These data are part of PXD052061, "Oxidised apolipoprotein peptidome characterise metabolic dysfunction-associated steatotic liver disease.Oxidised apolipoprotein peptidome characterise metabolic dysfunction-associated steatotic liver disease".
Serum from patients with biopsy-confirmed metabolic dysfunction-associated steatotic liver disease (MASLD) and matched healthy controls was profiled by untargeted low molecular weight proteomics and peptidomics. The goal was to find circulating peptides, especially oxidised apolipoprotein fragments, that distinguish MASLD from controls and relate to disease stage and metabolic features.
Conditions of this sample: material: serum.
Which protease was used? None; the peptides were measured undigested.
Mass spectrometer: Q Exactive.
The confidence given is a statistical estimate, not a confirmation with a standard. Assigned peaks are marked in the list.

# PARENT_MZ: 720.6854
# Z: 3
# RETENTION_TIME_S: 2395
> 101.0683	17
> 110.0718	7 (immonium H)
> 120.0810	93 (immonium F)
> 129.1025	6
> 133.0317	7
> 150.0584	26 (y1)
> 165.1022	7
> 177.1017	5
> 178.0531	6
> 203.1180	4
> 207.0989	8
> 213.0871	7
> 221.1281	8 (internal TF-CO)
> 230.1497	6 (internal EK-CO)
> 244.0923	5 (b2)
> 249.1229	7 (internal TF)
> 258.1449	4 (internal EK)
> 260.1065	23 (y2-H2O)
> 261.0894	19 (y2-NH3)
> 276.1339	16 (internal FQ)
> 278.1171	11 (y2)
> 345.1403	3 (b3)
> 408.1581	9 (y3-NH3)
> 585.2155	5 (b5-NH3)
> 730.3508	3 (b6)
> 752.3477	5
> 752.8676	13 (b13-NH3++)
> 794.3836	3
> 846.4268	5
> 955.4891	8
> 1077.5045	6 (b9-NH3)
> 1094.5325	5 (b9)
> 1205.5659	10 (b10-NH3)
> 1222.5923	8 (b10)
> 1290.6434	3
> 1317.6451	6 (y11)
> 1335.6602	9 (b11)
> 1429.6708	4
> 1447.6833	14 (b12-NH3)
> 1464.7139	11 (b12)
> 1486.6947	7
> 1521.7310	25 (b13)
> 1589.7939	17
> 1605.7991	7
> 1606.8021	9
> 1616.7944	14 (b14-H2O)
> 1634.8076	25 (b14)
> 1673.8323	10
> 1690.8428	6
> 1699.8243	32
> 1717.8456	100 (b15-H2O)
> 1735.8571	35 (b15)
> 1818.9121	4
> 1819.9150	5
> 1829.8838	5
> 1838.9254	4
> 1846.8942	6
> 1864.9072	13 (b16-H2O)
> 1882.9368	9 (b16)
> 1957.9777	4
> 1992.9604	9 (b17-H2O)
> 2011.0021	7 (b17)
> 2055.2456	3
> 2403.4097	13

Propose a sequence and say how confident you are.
{"QDTQEKLNHQLEGLTFQM": 0.99}

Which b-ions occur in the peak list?
b2, b3, b6, b9, b10, b11, b12, b13, b14, b15, b16 and b17.

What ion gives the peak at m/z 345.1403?
The peak at m/z 345.1403 comes from b3, that is, the first 3 residues (QDT), charge 1+.

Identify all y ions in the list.
y1, y2 and y11.